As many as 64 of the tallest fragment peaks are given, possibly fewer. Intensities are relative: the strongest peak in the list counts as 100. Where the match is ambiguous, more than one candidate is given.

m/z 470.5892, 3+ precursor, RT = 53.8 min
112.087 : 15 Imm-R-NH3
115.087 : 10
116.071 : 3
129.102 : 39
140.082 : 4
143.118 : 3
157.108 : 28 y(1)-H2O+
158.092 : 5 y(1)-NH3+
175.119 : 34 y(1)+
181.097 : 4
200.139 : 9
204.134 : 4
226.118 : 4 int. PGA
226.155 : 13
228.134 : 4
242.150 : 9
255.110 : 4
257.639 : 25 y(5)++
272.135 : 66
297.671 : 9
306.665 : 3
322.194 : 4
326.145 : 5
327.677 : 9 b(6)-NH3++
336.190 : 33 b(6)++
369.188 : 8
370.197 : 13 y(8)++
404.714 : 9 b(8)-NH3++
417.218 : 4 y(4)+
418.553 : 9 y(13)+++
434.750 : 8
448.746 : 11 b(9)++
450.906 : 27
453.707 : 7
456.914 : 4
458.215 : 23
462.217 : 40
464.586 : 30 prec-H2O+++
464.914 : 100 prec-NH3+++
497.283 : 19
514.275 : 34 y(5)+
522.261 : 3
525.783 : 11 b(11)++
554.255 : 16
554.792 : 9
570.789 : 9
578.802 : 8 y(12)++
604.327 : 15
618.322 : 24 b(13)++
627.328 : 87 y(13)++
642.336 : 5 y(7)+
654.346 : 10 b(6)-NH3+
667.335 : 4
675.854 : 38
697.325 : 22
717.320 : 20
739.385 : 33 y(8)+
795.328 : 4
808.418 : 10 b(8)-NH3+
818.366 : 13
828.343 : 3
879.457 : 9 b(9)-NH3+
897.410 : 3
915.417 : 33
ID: RPGGFRPGAPGGQR
P(correct): 99%
Competing matches: nothing close
Monoisotopic mass: 1408.7436 Da; Bonds covered: 8 of 13

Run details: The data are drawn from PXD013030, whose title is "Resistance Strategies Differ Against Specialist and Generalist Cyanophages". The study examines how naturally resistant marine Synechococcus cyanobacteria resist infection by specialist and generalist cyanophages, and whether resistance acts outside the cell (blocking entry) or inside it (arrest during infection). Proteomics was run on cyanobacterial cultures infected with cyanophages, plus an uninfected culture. Recorded for this sample: organism: Synechococcus; treatment: cyanophage infection. The proteins were cleaved with trypsin. How were the spectra acquired? On Q Exactive, using HCD.